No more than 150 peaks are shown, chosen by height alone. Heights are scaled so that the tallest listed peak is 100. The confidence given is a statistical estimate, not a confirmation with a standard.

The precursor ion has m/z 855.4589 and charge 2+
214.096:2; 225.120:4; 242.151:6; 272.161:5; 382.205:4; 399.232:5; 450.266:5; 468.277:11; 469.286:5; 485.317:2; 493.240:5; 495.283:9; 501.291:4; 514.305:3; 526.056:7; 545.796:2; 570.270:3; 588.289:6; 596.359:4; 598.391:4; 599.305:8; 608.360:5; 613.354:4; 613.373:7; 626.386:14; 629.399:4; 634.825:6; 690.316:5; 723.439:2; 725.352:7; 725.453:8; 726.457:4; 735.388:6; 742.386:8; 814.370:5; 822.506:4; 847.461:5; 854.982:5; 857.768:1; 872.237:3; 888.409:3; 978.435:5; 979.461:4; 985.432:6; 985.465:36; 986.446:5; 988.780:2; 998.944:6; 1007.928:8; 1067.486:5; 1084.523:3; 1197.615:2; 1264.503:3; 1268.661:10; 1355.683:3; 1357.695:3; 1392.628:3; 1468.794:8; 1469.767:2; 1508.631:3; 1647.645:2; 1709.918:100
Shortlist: {"IQISALVPYHFHER": 0.99}
Modifications: none
Molecular formula: C80H120N22O20
Calculated mass: 1708.9049 Da
Precursor error: -1.0 ppm
Share of listed intensity explained: 61%
Bonds covered: 9 of 13
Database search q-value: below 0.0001
Neutral mass: 1708.903 Da
Stretches of unproven order: I1-Q2, F11-R14
Peaks accounted for: y4+ = 588.289; y5+ = 725.352; y6+ = 888.409; y7+ = 985.465; y7++ = 493.240; y8+ = 1084.523; y9+ = 1197.615; y9++ = 599.305; y10+ = 1268.661; y10++ = 634.825; y11+ = 1355.683; y12+ = 1468.794; b2+ = 242.151; b6+ = 626.386; b7+ = 725.453; b8+ = 822.506; y4-H2O+ = 570.270; y8-NH3+ = 1067.486; b2-NH3+ = 225.120; b5-H2O+ = 495.283; a6+ = 598.391; precursor+ = 1709.918; ISA internal = 272.161; b7+ isotope = 726.457

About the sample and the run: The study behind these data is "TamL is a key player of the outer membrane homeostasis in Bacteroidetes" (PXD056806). The sample was taken from Flavobacterium johnsoniae. The study asks what the TamA-like lipoprotein TamL does in the Bacteroidota Flavobacterium johnsoniae, using an IPTG-controlled TamL depletion strain. Cells were grown with IPTG (TamL expressed) or without it (TamL depleted), and outer membrane fractions and outer membrane vesicles were compared by label-free proteomics, with lipidomics and pull-downs as further analyses. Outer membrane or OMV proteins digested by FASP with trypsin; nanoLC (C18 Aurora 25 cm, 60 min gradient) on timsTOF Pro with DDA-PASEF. Experimental condition: medium: CYE medium. Peptides were produced with trypsin as the protease. Analysis was carried out on timsTOF Pro.